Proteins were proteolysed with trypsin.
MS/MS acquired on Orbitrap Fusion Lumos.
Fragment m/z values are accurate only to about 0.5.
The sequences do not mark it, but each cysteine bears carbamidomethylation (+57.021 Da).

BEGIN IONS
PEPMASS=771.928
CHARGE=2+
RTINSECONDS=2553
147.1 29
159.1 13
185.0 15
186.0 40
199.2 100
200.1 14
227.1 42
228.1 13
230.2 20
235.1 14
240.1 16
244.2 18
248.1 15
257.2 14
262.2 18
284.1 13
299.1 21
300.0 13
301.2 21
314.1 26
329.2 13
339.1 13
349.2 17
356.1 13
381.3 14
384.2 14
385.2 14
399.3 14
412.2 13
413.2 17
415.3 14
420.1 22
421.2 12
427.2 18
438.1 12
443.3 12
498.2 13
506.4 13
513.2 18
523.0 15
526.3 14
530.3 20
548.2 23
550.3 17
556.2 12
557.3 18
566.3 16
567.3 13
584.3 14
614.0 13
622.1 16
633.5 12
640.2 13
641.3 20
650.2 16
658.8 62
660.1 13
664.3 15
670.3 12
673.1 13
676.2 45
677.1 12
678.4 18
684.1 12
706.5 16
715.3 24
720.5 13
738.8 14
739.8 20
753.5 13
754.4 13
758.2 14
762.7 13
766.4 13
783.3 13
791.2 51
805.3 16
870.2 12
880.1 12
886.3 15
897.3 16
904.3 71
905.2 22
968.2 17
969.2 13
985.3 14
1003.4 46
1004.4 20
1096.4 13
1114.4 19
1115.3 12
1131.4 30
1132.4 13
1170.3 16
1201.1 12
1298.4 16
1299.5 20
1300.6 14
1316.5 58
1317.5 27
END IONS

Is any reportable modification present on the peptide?
Negative.

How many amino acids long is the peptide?
14 residues in total.

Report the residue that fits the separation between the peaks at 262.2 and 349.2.
That is a gap of 87.0, so it matches serine (S) (residue mass 87.0).

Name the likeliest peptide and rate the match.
{"IIGQQVLDKQASDK": "near certain, 99%"}

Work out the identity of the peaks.
147.1 y(1); 199.2 a(2); 227.1 b(2); 262.2 y(2); 284.1 b(3); 349.2 y(3); 384.2 a(4); 412.2 b(4); 420.1 y(4); 523.0 b(5)-NH3; 548.2 y(5); 566.3 y(10)++; 622.1 b(6)-NH3; 658.8 y(12)++; 676.2 y(6); 677.1 y(6) isotope; 715.3 y(13)++; 762.7 precursor-H2O++; 791.2 y(7); 904.3 y(8); 905.2 y(8) isotope; 1003.4 y(9); 1004.4 y(9) isotope; 1131.4 y(10); 1132.4 y(10) isotope; 1316.5 y(12); 1317.5 y(12) isotope